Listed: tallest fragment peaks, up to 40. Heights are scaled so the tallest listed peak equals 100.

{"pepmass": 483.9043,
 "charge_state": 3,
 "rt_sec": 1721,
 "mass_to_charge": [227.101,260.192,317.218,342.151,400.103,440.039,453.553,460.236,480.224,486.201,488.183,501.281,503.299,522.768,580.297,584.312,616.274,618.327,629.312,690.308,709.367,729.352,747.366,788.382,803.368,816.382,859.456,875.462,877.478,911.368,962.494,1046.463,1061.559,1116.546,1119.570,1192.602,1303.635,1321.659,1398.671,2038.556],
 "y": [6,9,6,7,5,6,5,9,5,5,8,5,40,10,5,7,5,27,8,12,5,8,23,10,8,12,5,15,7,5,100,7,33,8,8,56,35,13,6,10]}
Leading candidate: GAEMVSKEDWGLK (very high)
Molecular formula: C63H100N16O21S
Calculated mass: 1448.6970 Da
Mass error: -4.1 ppm
Matched intensity: 65%
Bonds covered: 9 of 12
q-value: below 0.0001
From protein: Small ribosomal subunit protein bS6 (rpsF, A5FE77)
Protein positions: 34-46
Measured neutral mass: 1448.691 Da
Order taken from the database: G1-A2, G11-K13
Fragment matches: 317.218: y3 | 503.299: y4 | 522.768: y9-NH3²⁺ | 618.327: y5 | 729.352: y6-H2O | 747.366: y6 | 875.462: y7 | 962.494: y8 | 1061.559: y9 | 1192.602: y10 | 1303.635: y11-H2O | 1321.659: y11

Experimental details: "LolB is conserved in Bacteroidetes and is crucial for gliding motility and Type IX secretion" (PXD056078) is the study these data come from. The sample was prepared from Flavobacterium johnsoniae. For digestion, trypsin was used. The instrument was timsTOF Pro.